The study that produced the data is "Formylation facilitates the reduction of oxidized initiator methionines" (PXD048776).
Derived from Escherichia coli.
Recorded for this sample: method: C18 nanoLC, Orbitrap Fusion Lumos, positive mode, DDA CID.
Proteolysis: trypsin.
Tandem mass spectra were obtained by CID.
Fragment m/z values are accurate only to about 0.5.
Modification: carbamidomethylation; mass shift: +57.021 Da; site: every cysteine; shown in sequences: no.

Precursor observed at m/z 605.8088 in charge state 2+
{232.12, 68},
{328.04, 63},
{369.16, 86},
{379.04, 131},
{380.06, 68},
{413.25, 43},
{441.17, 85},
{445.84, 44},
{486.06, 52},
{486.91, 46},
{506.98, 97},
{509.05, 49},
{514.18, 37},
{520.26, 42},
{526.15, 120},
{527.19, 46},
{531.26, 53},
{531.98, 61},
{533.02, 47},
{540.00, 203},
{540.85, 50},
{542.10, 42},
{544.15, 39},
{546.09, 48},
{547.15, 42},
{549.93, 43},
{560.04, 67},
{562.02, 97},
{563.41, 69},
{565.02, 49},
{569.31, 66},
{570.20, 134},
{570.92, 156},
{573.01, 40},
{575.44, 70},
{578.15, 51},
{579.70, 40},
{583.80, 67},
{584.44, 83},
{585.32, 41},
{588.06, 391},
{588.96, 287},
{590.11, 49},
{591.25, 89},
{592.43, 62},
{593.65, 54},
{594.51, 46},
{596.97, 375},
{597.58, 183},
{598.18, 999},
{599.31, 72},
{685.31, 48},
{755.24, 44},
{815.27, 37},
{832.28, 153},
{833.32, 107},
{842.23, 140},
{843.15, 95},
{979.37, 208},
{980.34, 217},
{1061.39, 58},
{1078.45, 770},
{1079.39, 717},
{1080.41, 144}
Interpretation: VGVLSNDFFVN [confident]
Formula: C56H83N13O17; Monoisotopic mass: 1209.6030 Da; Mass error: +0.0 ppm; Bonds covered: 7 of 10; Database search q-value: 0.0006
Peaks accounted for: 232.12 y2 | 369.16 b4 | 379.04 y3 | 509.05 y4-NH3 | 526.15 y4 | 527.19 y4 iso1 | 570.20 b6 | 596.97 parent-H2O 2+ | 685.31 b7 | 755.24 y6 | 815.27 b8-NH3 | 832.28 b8 | 842.23 y7 | 843.15 y7 iso1 | 979.37 b9 | 1061.39 b10-NH3 | 1078.45 b10